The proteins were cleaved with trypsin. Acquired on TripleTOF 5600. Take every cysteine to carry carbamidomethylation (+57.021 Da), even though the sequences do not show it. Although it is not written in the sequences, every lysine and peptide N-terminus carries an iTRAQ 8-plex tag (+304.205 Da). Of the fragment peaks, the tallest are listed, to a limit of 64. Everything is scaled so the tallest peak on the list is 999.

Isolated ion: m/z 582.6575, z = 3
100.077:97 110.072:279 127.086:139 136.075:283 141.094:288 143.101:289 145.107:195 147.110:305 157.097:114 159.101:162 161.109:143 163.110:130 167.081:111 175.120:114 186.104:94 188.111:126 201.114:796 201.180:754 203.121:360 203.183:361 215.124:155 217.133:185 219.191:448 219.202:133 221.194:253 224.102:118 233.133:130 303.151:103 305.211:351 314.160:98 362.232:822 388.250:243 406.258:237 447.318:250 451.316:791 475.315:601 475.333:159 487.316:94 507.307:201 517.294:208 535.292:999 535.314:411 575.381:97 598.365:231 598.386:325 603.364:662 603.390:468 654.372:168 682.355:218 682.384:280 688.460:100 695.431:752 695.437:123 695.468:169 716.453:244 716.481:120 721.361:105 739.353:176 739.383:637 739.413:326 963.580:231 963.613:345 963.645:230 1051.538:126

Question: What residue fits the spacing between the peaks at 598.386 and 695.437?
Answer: The gap comes to 97.051. The residue that fits is proline (P), residue mass 97.053.

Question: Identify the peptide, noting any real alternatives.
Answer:
- TEFGPSQPFK, probability 99%

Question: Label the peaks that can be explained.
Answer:
m/z 451.316: y1
m/z 598.386: y2
m/z 695.437: y3
m/z 406.258: b1
m/z 535.292: b2
m/z 682.384: b3
m/z 739.383: b4
m/z 1051.538: b7
m/z 517.294: b2-H2O
m/z 507.307: a2
m/z 654.372: a3
m/z 305.211: intact tag